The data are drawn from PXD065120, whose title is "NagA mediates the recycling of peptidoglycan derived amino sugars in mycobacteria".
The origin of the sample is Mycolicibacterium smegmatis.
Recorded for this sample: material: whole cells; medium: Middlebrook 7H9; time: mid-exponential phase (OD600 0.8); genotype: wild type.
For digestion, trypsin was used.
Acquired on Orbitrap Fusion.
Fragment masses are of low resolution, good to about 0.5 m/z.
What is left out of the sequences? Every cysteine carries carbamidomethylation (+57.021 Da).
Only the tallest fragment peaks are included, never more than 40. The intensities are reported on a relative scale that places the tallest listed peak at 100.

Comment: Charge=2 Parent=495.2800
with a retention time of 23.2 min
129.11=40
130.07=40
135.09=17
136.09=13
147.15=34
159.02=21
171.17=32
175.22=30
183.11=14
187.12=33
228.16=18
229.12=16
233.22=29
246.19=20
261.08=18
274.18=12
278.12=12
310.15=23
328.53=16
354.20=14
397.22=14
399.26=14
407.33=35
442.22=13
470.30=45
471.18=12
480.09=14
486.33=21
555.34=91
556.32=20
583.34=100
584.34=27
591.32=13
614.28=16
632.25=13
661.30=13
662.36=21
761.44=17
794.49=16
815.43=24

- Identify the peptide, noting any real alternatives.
  * RGGGAALPYK - confident, 99%

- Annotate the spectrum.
  129.11 (a1); 136.09 (imm(Y)); 147.15 (y1); 310.15 (b4-H2O or y2); 399.26 (b5); 407.33 (y3); 442.22 (a6); 470.30 (b6); 471.18 (b6 isotope); 486.33 (p-H2O++); 583.34 (b7); 584.34 (b7 isotope); 591.32 (y5); 662.36 (y6); 815.43 (a9 or y9-H2O)